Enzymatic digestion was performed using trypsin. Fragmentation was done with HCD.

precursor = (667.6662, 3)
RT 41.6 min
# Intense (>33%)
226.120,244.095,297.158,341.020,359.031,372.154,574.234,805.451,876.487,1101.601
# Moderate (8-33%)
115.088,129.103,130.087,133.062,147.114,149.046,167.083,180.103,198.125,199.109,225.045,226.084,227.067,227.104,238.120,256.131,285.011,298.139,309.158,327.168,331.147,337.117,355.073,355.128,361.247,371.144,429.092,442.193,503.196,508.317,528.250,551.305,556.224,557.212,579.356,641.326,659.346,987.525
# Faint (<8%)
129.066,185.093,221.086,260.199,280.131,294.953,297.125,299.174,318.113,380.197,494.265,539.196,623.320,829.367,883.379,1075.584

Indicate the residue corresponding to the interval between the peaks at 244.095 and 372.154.
Taking the difference yields 128.059, in agreement with glutamine (Q), residue mass 128.059.

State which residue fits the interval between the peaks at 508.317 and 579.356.
Taking the difference yields 71.039, in agreement with alanine (A), residue mass 71.037.

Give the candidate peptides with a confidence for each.
DQQMAPSAAPQAPEAFTLK [99%]

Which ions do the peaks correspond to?
129.103 y1-18
130.087 y1-17
147.114 y1
167.083 int. PS-18
185.093 int. PS
198.125 int. PQ-28
199.109 int. PE-28
226.084 b2-18
226.120 int. PQ
227.067 b2-17
227.104 int. PE
238.120 int. APS-18
244.095 b2
256.131 int. APS
260.199 y2
297.158 int. APQ
327.168 int. APSA
331.147 int. QMA
355.128 b3-17
361.247 y3
372.154 b3
494.265 y9-17^2
503.196 b4
508.317 y4
551.305 y10^2
556.224 b5-18
557.212 b5-17
574.234 b5
579.356 y5
659.346 int. PEAFTL
805.451 y7
876.487 y8
987.525 y9-17
1101.601 y10